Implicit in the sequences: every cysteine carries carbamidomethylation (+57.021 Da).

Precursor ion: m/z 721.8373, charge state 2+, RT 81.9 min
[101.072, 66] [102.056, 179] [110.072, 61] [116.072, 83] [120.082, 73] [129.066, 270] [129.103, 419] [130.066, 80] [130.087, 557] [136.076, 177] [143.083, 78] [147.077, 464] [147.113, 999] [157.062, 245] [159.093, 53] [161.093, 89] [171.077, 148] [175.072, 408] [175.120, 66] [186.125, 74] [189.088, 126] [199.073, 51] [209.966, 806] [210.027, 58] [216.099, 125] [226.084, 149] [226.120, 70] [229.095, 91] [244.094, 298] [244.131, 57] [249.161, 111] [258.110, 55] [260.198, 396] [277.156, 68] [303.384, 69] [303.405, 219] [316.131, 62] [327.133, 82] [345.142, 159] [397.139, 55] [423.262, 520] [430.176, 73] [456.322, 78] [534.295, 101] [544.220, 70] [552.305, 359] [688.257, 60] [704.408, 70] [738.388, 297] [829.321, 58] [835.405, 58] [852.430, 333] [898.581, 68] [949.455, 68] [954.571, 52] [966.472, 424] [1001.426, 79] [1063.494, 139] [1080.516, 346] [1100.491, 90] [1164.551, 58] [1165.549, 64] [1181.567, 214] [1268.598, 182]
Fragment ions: 102.056 (immonium E), 129.103 (y1-H2O), 130.087 (y1-NH3), 136.076 (immonium Y), 147.077 (a2), 147.113 (y1), 157.062 (b2-H2O), 159.093 (immonium W), 161.093 (internal ST-CO), 171.077 (internal ST-H2O), 175.072 (b2), 189.088 (internal ST), 216.099 (internal TN), 229.095 (internal NN), 244.094 (b3-H2O), 249.161 (internal YI-CO), 260.198 (y2), 277.156 (internal YI), 316.131 (internal WE), 345.142 (b4-H2O), 423.262 (y3), 430.176 (internal NWE), 534.295 (y4-H2O), 544.220 (internal NNWE), 552.305 (y4), 688.257 (b7-NH3), 738.388 (y5), 835.405 (y6-NH3), 852.430 (y6), 949.455 (y7-NH3), 966.472 (y7), 1063.494 (y8-NH3), 1080.516 (y8), 1181.567 (y9), 1268.598 (y10)
Proposed peptide: SSSTNNNWEYIK (prob. 99%)
Mods: none
Elemental formula: C62H91N17O23
Calculated monoisotopic mass: 1441.6474 Da
Error: +8.8 ppm
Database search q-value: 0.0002
Stretches of unproven order: none

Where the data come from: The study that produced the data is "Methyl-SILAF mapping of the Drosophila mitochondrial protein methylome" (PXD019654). The specimen is from Drosophila melanogaster. Digest: trypsin. MS2 fragmentation method: HCD.